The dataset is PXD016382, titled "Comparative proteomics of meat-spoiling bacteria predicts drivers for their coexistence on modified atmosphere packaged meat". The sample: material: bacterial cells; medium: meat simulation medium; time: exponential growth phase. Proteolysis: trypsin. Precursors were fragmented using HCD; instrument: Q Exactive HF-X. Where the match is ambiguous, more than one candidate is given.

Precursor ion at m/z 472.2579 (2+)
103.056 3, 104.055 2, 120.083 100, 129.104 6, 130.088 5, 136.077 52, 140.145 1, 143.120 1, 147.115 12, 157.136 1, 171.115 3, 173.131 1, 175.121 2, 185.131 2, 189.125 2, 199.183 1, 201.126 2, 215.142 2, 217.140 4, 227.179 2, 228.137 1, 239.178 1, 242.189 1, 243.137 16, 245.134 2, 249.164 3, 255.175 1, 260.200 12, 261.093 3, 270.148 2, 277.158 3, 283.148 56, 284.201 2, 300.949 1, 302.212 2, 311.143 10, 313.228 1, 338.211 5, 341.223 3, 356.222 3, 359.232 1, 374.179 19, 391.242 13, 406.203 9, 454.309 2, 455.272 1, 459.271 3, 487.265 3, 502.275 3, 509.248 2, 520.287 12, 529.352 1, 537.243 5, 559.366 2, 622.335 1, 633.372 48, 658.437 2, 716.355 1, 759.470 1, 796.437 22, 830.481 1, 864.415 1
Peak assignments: y1 +K (147.115), y2 +I (260.200), y3 +M (391.242), y4 +E (520.287), y5 +L (633.372), y6 +Y (796.437), b2 +FY (311.143), y1-H2O (129.104), y1-NH3 (130.088), y2-H2O (242.189), y4-H2O (502.275), a2 (283.148), int LE-CO (215.142), int MI-CO (217.140), int LE (243.137), int MI (245.134), int YL-CO (249.164), int EM (261.093), int YL (277.158), int LEM (374.179), int YLE (406.203), int LEMI (487.265), int YLEM (537.243), imm. M (104.055), imm. F (120.083), imm. Y (136.077)
Possible peptides:
1. FYLEMIK: 0.99
PTMs: none; Matched intensity: 87%; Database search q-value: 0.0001; Protein: Flp pilus assembly complex ATPase component TadA (tadA, A0A9Q3SUE4); Protein positions: 169-175; Organism: Leuconostoc gasicomitatum; Order taken from the database: none